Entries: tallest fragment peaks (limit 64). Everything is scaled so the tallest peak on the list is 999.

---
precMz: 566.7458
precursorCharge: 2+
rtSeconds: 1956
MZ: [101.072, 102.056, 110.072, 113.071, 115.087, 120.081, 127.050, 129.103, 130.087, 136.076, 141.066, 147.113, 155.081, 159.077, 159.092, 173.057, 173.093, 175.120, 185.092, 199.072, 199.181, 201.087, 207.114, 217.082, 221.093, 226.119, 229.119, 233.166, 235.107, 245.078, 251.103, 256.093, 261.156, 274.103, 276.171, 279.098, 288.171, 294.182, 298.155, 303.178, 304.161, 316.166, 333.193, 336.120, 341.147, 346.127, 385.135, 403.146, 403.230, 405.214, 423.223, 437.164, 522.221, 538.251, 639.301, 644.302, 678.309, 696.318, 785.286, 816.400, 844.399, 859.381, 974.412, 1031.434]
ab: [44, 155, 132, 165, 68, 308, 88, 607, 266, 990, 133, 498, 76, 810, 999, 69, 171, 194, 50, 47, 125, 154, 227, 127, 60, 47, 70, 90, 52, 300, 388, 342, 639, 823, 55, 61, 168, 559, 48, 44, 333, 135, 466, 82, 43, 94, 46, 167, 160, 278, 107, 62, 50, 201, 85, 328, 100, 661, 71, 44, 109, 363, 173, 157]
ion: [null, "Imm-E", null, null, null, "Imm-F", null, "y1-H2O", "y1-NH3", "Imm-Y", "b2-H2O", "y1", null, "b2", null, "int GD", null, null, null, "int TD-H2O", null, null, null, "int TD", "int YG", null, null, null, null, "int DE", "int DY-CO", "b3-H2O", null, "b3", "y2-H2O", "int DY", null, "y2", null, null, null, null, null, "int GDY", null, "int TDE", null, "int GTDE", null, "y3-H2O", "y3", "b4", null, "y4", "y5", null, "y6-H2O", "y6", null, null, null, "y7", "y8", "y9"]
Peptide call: TGDYGTDEFK (confidence 0.99)
Modified residues: none | Elemental formula: C49H69N11O20 | Theoretical neutral mass: 1131.4720 Da | Error: +4.4 ppm | Backbone bonds with an ion: 9 of 9 | From protein: Ig-like domain-containing protein (HMPREF9195_00071, A0AA87TFY7) | Observed mass: 1131.477 Da | Stretches of unproven order: none

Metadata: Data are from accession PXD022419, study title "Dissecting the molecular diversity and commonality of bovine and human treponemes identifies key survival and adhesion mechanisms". Conditions of this sample: material: cell pellet. Protease for the digest: trypsin. Recorded on Q Exactive.